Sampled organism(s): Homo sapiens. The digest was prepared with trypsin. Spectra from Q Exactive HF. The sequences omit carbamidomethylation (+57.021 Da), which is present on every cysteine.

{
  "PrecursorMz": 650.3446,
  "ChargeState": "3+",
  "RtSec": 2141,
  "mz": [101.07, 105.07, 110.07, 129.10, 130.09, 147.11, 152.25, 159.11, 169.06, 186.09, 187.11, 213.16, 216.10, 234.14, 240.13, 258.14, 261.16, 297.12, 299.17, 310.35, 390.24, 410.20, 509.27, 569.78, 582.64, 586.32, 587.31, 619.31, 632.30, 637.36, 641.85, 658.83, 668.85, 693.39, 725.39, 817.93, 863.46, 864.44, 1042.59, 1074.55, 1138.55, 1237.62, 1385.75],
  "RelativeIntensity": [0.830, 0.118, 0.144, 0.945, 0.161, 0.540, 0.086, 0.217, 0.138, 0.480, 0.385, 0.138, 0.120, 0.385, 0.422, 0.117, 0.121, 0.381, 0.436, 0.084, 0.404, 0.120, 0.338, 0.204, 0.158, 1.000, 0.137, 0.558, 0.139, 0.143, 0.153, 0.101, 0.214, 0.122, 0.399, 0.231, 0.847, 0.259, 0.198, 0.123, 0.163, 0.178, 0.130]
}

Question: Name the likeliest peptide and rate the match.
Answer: VSQGQLVVM[Oxidation]QPEKFQSK
Confidence in the match: 99%

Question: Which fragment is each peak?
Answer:
Q immonium	101.07
y1-H2O	129.10
y1-NH3	130.09
y1	147.11
a2	159.11
b2	187.11
y2	234.14
int GQL	299.17
y4	509.27
y9 2+	569.78
y10 2+	619.31
y5	637.36
y11 2+	668.85
y12-CH4SO 2+	693.39
y12 2+	725.39
y14 2+	817.93
y7	863.46
y9-CH4SO	1074.55
y9	1138.55
y10	1237.62

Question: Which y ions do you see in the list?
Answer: y1, y2, y4, y5, y7, y9, y10, y11, y12 and y14.

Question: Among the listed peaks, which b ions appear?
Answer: b2.

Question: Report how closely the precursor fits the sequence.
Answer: The m/z should be 650.3435 in theory, so the error is +1.6 ppm.

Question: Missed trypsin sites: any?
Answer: No cut occurred after K13, so the count is 1.